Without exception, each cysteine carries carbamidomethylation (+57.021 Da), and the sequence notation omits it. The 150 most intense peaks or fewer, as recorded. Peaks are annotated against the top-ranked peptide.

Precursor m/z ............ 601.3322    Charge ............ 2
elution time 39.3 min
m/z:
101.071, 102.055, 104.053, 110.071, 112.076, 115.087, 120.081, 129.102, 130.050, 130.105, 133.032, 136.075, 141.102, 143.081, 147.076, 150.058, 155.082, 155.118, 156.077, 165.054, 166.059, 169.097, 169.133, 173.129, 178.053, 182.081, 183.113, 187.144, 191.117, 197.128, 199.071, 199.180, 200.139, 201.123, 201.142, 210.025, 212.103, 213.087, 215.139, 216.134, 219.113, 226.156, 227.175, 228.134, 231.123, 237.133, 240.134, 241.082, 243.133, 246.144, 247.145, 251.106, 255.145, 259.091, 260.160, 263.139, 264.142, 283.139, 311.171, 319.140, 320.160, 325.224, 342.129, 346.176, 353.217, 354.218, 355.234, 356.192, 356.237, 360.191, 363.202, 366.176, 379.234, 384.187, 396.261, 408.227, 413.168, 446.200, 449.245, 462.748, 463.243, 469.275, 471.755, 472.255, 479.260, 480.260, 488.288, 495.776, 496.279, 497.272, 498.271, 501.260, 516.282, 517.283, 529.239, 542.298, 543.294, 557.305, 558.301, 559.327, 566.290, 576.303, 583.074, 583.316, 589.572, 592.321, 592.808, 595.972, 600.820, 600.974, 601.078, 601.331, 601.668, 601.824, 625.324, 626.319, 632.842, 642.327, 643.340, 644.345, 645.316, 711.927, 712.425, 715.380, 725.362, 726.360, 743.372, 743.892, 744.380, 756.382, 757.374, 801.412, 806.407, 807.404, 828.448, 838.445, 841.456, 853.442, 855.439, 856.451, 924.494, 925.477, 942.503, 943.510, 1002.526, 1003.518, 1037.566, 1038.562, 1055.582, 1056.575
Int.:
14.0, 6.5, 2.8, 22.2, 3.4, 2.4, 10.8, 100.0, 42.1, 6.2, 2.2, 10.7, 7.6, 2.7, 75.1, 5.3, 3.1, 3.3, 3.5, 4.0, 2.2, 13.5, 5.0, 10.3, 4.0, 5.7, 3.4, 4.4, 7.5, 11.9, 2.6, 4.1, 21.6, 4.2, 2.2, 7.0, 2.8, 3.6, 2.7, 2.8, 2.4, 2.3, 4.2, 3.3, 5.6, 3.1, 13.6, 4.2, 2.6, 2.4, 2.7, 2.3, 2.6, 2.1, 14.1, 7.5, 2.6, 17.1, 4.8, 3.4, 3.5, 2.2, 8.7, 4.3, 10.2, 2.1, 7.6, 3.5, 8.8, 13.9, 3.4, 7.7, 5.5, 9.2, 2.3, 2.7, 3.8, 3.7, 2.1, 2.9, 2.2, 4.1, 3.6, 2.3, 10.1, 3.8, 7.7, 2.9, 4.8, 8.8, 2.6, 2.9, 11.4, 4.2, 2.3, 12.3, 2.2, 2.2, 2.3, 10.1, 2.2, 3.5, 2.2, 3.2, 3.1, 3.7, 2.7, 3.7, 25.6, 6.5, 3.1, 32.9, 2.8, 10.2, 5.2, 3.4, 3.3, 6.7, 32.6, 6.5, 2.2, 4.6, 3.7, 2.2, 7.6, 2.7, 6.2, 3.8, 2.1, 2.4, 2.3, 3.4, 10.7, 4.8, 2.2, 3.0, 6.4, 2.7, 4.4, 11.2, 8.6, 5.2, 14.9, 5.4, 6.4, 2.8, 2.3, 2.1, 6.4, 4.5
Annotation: 101.071 imm Q, 130.050 y1-NH3, 136.075 imm Y, 147.076 y1, 183.113 b2-NH3, 200.139 b2, 201.142 b2 M+1, 243.133 y2-NH3, 260.160 y2, 283.139 int. PGQ, 325.224 int. KPV, 360.191 int. PVY, 379.234 b4-NH3, 384.187 int. PGQT, 396.261 b4, 446.200 int. YPGQ, 462.748 b9-H2O++, 463.243 b9-NH3++, 471.755 b9++, 472.255 b9++ M+1, 488.288 int. KPVY, 497.272 int. PGQTL, 498.271 int. PGQTL M+1, 542.298 b5-NH3, 557.305 y10-NH3++, 559.327 b5, 592.321 p-H2O++, 601.331 p++, 625.324 y6-H2O, 626.319 y6-NH3, 642.327 int. PVYPGQ, 643.340 y6, 644.345 y6 M+1, 806.407 y7, 807.404 y7 M+1, 841.456 b8, 924.494 b9-H2O, 925.477 b9-NH3, 942.503 b9, 943.510 b9 M+1, 1002.526 y9, 1055.582 b10
Assignment: AKPVYPGQTLQ
Estimated confidence: fairly confident, 95%
Could also be: none
Formula: C55H88N14O16; Calculated monoisotopic mass: 1200.6503 Da; Precursor error: -0.4 ppm; Matched intensity: 42%; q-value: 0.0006; Source protein: Peroxisomal multifunctional enzyme type 2 (HSD17B4, P51659); Location: 564-574; Species: Homo sapiens; Precursor neutral mass: 1200.650 Da; Stretches of unproven order: A1-K2, P3-V4, P6-Q8

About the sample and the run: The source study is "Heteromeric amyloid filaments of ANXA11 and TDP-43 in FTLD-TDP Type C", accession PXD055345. The sample comes from Homo sapiens. Experimental condition: material: prefrontal cortex, sarkosyl-insoluble filament extract; clinical group: FTLD-TDP type C; extract: sarkosyl-insoluble, chymotrypsin digest; fraction: 3. Protease: chymotrypsin. Which instrument and fragmentation? Q Exactive Plus and HCD.